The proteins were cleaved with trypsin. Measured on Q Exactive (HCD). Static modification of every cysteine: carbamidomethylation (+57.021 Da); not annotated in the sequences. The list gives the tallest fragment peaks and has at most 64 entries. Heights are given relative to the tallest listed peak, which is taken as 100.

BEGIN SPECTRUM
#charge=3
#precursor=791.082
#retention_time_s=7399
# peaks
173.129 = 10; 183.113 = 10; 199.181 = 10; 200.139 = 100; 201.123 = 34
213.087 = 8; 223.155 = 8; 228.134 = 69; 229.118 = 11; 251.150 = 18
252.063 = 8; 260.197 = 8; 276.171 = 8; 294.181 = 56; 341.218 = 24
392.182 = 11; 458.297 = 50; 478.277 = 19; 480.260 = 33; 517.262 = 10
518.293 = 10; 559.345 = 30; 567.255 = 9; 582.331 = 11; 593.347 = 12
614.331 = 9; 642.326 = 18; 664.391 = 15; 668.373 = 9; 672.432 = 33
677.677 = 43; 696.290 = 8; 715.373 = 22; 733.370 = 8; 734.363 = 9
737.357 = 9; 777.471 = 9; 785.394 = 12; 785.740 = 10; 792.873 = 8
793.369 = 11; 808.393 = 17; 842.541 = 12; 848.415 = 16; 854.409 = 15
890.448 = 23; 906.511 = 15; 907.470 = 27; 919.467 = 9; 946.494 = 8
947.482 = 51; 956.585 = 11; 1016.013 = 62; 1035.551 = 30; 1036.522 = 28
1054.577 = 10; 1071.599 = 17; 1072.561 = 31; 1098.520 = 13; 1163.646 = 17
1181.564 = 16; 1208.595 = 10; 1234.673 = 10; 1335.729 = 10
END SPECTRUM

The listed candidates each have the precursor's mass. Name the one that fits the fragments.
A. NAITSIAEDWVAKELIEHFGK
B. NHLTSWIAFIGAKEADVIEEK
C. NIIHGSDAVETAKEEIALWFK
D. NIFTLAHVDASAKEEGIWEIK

NIIHGSDAVETAKEEIALWFK (C).

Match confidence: secure
Explained peaks: 294.18 [y2], 480.26 [y3], 593.35 [y4], 664.39 [y5], 777.47 [y6], 906.51 [y7], 1035.55 [y8], 1163.65 [y9], 582.33 [y9++], 1234.67 [y10], 1335.73 [y11], 668.37 [y11++], 947.48 [y17++], 1016.01 [y18++], 677.68 [y18+++], 1072.56 [y19++], 715.37 [y19+++], 228.13 [b2], 341.22 [b3], 478.28 [b4], 737.36 [b7], 808.39 [b8], 907.47 [b9], 1208.60 [b12], 733.37 [b14++], 946.49 [b18++], 276.17 [y2-H2O], 890.45 [b9-NH3], 200.14 [a2], 785.39 [precursor-NH3+++], 201.12 [internal-VE-CO], 223.16 [internal-IH-CO], 229.12 [internal-VE], 251.15 [internal-IH]